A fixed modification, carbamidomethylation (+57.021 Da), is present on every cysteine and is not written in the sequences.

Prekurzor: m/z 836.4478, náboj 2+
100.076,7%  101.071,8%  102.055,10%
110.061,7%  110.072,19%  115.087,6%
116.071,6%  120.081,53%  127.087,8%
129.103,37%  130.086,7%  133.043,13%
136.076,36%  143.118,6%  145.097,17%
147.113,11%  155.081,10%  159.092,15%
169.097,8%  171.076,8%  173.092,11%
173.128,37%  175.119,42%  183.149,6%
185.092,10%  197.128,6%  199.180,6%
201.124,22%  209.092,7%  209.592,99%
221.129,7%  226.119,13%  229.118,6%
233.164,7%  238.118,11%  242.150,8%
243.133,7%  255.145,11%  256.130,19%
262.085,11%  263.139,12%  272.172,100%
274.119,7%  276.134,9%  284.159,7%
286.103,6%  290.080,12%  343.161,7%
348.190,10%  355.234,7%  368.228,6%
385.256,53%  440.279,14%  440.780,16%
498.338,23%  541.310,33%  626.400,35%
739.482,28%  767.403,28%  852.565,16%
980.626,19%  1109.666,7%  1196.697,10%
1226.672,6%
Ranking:
1) ATTSDSEQLLQILPR | firm
Matched intensity: 40% | Bonds covered: 11 of 14 | Neutral mass: 1670.881 Da | Specificity: one end was not made by the enzyme | Stretches of unproven order: A1-T2, T3-D5
Ion assignments:
100.076,7%[unknown]  101.071,8%[imm. Q]  102.055,10%[imm. E]
110.061,7%[unknown]  110.072,19%[unknown]  115.087,6%[unknown]
116.071,6%[unknown]  120.081,53%[unknown]  127.087,8%[unknown]
129.103,37%[unknown]  130.086,7%[unknown]  133.043,13%[unknown]
136.076,36%[unknown]  143.118,6%[unknown]  145.097,17%[a2]
147.113,11%[unknown]  155.081,10%[b2-H2O]  159.092,15%[unknown]
169.097,8%[unknown]  171.076,8%[unknown]  173.092,11%[b2]
173.128,37%[unknown]  175.119,42%[y1]  183.149,6%[unknown]
185.092,10%[unknown]  197.128,6%[unknown]  199.180,6%[unknown]
201.124,22%[unknown]  209.092,7%[unknown]  209.592,99%[unknown]
221.129,7%[unknown]  226.119,13%[unknown]  229.118,6%[unknown]
233.164,7%[unknown]  238.118,11%[unknown]  242.150,8%[unknown]
243.133,7%[unknown]  255.145,11%[y2-NH3]  256.130,19%[b3-H2O]
262.085,11%[unknown]  263.139,12%[unknown]  272.172,100%[y2]
274.119,7%[unknown]  276.134,9%[unknown]  284.159,7%[unknown]
286.103,6%[unknown]  290.080,12%[unknown]  343.161,7%[b4-H2O]
348.190,10%[unknown]  355.234,7%[int. QLL]  368.228,6%[y3-NH3]
385.256,53%[y3]  440.279,14%[unknown]  440.780,16%[unknown]
498.338,23%[y4]  541.310,33%[unknown]  626.400,35%[y5]
739.482,28%[y6]  767.403,28%[unknown]  852.565,16%[y7]
980.626,19%[y8]  1109.666,7%[y9]  1196.697,10%[y10]
1226.672,6%[unknown]

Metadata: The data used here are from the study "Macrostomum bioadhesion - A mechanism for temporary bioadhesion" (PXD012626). The sample derives from Macrostomum lignano. Recorded for this sample: strain: DV1. The protease here was trypsin. Which instrument and fragmentation? Q Exactive and HCD.